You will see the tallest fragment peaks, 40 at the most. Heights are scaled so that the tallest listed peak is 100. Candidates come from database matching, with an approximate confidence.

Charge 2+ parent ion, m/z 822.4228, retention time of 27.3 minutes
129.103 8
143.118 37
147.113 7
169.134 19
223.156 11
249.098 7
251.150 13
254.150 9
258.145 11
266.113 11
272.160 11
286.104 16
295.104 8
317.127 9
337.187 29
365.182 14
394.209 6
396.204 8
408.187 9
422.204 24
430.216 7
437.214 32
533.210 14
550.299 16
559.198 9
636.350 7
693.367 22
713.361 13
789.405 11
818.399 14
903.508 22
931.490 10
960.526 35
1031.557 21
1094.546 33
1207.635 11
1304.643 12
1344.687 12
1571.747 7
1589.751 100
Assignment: (cam)-LEHLYLNNNSIEK [possible, 60%] / LE(cam)HLYLNNNSIEK [unlikely, 5%] / LEH(cam)LYLNNNSIEK [unlikely, 5%]
Observed mass: 1642.831 Da
Fragment annotation under the best match: 129.103 (y1-H2O), 143.118 (a1), 147.113 (y1), 258.145 (y2-H2O), 272.160 (a2), 437.214 (b3), 550.299 (b4), 713.361 (b5), 818.399 (y7), 931.490 (y8), 1094.546 (y9), 1207.635 (y10), 1344.687 (y11)

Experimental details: The sample material stems from Mus musculus. Experimental condition: strain: C57BL/6; material: knee joint cartilage; health: osteoarthritis (anterior cruciate ligament transection). The protease here was trypsin. The spectra were recorded on Q Exactive HF.